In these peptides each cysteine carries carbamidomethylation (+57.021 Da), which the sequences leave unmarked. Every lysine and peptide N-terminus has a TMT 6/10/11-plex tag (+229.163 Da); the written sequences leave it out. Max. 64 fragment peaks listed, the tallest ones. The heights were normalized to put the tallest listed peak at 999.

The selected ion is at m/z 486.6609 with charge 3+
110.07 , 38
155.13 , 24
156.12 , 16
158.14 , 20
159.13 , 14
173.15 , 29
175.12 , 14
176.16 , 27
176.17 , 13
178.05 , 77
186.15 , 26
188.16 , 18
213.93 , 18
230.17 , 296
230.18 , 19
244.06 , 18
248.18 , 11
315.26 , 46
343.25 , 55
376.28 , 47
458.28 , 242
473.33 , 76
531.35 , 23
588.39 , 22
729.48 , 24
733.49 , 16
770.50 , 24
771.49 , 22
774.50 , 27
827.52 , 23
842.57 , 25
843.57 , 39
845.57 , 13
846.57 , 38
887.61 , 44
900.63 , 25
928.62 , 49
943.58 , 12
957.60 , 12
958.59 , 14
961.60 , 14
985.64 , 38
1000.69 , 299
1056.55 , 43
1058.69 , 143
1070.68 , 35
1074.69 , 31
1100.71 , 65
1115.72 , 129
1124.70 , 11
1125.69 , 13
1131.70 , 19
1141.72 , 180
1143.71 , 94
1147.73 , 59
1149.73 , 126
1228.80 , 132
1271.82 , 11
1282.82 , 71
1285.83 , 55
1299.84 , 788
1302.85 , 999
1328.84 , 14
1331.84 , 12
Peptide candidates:
#1 LDLKGPK - 30%
#2 IDIKGPK - 30%
#3 LDIKGPK - 30%
The sequence fits with Ile and with Leu.
Measured neutral mass: 1456.961 Da
Interpreted peaks (top candidate): 230.17 (intact tag) | 315.26 (a1) | 343.25 (b1) | 376.28 (y1) | 458.28 (b2) | 473.33 (y2) | 729.48 (p^2+) | 887.61 (y4) | 900.63 (a4) | 928.62 (b4) | 985.64 (b5) | 1000.69 (y5) | 1115.72 (y6)

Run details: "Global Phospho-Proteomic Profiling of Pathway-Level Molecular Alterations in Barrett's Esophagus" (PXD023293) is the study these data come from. Sample from Homo sapiens. Experimental condition: material: esophageal biopsy; multiplexed: Barrett's esophagus, paired adjacent normal and non-Barrett's control biopsies. Proteins were cut into peptides with trypsin. Recorded on Q Exactive HF-X. Fragment m/z values are singly charged equivalents where a charge could be assigned, and as recorded otherwise.